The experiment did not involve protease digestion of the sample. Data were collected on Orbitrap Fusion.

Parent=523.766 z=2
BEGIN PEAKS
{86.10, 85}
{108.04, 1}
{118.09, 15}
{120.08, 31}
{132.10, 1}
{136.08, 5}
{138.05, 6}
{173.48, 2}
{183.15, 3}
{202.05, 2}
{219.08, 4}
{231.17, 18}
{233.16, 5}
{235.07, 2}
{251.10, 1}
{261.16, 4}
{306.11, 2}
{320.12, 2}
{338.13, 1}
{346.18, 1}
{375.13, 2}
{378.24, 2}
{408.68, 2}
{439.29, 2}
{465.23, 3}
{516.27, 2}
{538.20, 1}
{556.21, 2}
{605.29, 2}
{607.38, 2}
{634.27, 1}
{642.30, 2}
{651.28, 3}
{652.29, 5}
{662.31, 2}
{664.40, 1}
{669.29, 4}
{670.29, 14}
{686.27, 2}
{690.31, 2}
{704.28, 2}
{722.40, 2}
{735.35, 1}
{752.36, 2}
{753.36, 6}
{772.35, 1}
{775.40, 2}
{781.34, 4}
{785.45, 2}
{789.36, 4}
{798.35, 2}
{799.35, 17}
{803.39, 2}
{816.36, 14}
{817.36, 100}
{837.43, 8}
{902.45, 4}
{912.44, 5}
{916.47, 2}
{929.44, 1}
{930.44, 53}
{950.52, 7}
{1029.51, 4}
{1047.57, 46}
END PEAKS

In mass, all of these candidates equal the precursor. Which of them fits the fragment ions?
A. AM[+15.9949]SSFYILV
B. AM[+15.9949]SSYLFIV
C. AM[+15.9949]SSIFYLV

Option B. Matched b and y ions by option: 6 for A, 9 for B and 6 for C.

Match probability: 99%
Fragment matches:
86.10  Imm-L/I
118.09  y1
120.08  Imm-F
136.08  Imm-Y
219.08  b2
231.17  y2
306.11  b3
320.12  internal SSY-H2O
338.13  internal SSY
375.13  b4-H2O
378.24  y3
538.20  b5-H2O
556.21  b5
605.29  b6-CH4SO
651.28  b6-H2O
669.29  b6
752.36  b7-CH4SO
798.35  b7-H2O
816.36  b7
929.44  b8